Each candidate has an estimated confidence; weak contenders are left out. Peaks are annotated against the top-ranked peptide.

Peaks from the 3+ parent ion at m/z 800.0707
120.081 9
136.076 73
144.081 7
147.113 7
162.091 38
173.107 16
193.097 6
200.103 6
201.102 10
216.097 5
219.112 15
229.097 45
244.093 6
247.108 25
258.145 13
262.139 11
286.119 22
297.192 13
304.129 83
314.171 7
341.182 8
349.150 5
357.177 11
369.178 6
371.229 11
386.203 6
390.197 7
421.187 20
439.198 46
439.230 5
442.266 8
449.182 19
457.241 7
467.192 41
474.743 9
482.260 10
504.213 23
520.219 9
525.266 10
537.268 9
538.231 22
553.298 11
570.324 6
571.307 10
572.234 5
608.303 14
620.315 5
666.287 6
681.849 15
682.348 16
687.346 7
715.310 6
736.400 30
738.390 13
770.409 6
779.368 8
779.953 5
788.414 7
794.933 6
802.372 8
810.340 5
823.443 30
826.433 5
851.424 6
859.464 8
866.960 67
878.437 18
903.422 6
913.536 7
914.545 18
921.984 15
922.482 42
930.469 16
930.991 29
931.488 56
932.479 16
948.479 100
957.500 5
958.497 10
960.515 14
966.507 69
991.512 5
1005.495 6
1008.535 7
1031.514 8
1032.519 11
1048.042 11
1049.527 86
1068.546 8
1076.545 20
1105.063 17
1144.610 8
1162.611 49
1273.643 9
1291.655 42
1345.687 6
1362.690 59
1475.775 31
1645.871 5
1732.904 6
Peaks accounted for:
m/z 147.113: y1
m/z 262.139: y2
m/z 390.197: y3
m/z 537.268: y4
m/z 608.303: y5
m/z 736.400: y6
m/z 851.424: y7
m/z 948.479: y8
m/z 474.743: y8++
m/z 1049.527: y9
m/z 525.266: y9++
m/z 1162.611: y10
m/z 1291.655: y11
m/z 1362.690: y12
m/z 681.849: y12++
m/z 1475.775: y13
m/z 738.390: y13++
m/z 794.933: y14++
m/z 1645.871: y15
m/z 823.443: y15++
m/z 1732.904: y16
m/z 866.960: y16++
m/z 930.991: y17++
m/z 966.507: y18++
m/z 1048.042: y19++
m/z 1076.545: y20++
m/z 1105.063: y21++
m/z 247.108: b2
m/z 304.129: b3
m/z 467.192: b4
m/z 538.231: b5
m/z 666.287: b6
m/z 810.340: b8
m/z 930.469: y8-H2O
m/z 1031.514: y9-H2O
m/z 1273.643: y11-H2O
m/z 921.984: y17-H2O++
m/z 957.500: y18-H2O++
m/z 229.097: b2-H2O
m/z 286.119: b3-H2O
m/z 449.182: b4-H2O
m/z 520.219: b5-H2O
m/z 162.091: a1
m/z 219.112: a2
m/z 439.198: a4
m/z 200.103: internal AQ
m/z 216.097: internal QS
m/z 244.093: internal QD
m/z 258.145: internal SGL
m/z 314.171: internal LAE
m/z 341.182: internal PDK
m/z 349.150: internal GGYA
m/z 371.229: internal SGLL
m/z 386.203: internal QSGL
m/z 687.346: internal PDKAFQ
m/z 120.081: imm F
m/z 136.076: imm Y
m/z 682.348: y12++ M+1
m/z 931.488: y17++ M+1
Ranked matches: {"[Acetyl]-FGGYAQSGLLAEITPDKAFQDK": 0.60}
Precursor neutral mass: 2397.190 Da

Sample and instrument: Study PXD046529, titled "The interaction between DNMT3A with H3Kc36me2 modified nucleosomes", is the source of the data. Sample species: Homo sapiens. Recorded for this sample: material: recombinant DNMT3A1 (1-427) in complex with H3Kc36me2 nucleosomes; treatment: EDC/sulfo-NHS cross-linking; extract: gel bands above DNMT3A1 1-427, tryptic digest. Enzyme used for proteolysis: trypsin. These spectra were measured on Orbitrap Fusion Lumos.